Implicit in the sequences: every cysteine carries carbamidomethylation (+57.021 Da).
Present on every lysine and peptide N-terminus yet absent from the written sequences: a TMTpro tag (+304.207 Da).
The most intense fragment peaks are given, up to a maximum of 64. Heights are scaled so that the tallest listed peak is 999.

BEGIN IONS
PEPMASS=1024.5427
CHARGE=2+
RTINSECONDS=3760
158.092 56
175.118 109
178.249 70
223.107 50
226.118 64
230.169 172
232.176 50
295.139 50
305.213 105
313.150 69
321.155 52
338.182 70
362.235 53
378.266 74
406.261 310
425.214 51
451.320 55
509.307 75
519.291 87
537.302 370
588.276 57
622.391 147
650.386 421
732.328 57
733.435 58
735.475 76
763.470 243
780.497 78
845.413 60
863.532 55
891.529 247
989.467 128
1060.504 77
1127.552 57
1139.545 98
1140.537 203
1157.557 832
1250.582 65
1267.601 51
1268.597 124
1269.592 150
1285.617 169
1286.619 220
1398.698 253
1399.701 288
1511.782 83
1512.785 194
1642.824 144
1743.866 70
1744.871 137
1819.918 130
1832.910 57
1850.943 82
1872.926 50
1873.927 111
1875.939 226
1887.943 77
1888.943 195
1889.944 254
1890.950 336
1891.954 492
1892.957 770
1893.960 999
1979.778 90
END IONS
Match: TMLLQPAGSLGSYSYR - 99%
Modifications: only the fixed ones
Molecular formula: C85[13C]7H147N21[15N]2O27S
Error: -1.2 ppm
Intensity explained: 53%
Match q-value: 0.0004
Source protein: Prostaglandin-H2 D-isomerase (PTGDS, P41222)
Position in protein: 93-108
Organism: Homo sapiens
Observed mass: 2047.071 Da
Order not fixed by the main ion series: G8-S9, G11-S12
Assigned peaks:
ion	m/z
y1-NH3	158.092
y1	175.118
int(QP)	226.118
whole tag	305.213
int(PAGS)	313.150
y2-NH3	321.155
y2	338.182
a1	378.266
b1	406.261
y3	425.214
a2	509.307
b2-H2O	519.291
b2	537.302
y4	588.276
a3	622.391
b3	650.386
y6	732.328
a4	735.475
b4	763.470
y7	845.413
a5	863.532
b5	891.529
y9	989.467
y10	1060.504
y11-H2O	1139.545
y11-NH3	1140.537
y11	1157.557
y12-H2O	1267.601
y12-NH3	1268.597
y12-NH3 iso1	1269.592
y12	1285.617
y12 iso1	1286.619
y13	1398.698
y13 iso1	1399.701
y14	1511.782
y15	1642.824

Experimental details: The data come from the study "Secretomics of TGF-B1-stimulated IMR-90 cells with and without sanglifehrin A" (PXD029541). Sample species: Homo sapiens. Sample details: strain: IMR-90; material: lung fibroblast culture supernatant (secretome); method: TMT multiplexed, Orbitrap Fusion Lumos; extract: tryptic peptides. The digesting enzyme was trypsin.